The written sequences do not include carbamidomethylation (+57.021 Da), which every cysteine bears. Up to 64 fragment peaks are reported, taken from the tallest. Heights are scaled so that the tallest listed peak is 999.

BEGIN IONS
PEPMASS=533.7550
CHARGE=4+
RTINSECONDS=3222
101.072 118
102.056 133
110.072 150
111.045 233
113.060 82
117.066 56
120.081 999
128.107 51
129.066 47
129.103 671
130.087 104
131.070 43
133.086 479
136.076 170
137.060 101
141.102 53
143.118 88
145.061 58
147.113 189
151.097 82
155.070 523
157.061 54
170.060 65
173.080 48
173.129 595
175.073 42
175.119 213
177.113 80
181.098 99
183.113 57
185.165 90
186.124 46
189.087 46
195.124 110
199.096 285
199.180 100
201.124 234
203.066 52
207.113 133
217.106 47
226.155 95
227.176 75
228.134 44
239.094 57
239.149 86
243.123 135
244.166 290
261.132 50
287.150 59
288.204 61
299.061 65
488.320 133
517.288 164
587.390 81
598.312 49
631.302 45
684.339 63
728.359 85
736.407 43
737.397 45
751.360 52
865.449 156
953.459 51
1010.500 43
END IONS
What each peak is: 147.11: y1 +K; 244.17: y2 +P; 751.36: y7; 1010.50: y9 +MK; 598.31: y11++ +GK; 684.34: y13++ +GD; 145.06: b2 +GS; 129.10: y1-H2O; 130.09: y1-NH3; 226.16: y2-H2O; 117.07: a2; 228.13: int GLG; 120.08: immonium F
Proposed peptide: GSFSDTGLGDGKMKSDSFAPK (90%)
Modified residues: none
Chemical formula: C91H142N24O33S
Error: +0.8 ppm
Matched intensity: 31%
Bonds covered: 7 of 20
Protein: Thyroid hormone receptor-associated protein 3 (THRAP3, Q9Y2W1)
Position in protein: 376-396
Organism: Homo sapiens
Neutral mass: 2130.991 Da
Residues the ladder does not order: G1-S2, F3-L8, G9-D10, G11-K12, M13-K14, S15-A19

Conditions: Material from Homo sapiens was analysed. Sample details: material: peripheral blood mononuclear cells; treatment: untreated control; extract: nuclear proteins; method: Q Exactive LC-MS/MS. For digestion, trypsin was used. Fragmentation | HCD.